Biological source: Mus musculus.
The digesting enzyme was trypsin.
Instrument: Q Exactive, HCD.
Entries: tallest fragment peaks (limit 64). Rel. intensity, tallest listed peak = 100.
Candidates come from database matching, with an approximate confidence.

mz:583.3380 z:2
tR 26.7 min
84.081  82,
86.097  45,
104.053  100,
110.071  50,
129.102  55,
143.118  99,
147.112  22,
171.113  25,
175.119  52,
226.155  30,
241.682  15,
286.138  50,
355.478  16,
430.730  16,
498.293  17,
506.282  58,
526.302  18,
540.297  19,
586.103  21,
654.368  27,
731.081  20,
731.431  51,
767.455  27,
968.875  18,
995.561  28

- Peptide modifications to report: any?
  Reportable modification: yes; a diglycine remnant of ubiquitin on K7.

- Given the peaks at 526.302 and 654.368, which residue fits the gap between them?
  The gap equals 128.066 and corresponds to glutamine (Q), which has a residue mass of 128.059.

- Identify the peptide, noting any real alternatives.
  {"AVDLIQK[GG]HK": 0.99}

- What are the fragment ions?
  143.118: a_2+
84.081: immonium K-NH3
129.102: y_1-H2O+
286.138: b_3+
110.071: immonium H
86.097: immonium L/I
995.561: y_7+
654.368: y_4+
767.455: y_5+
171.113: b_2+
147.112: y_1+
526.302: y_3+
498.293: y_7++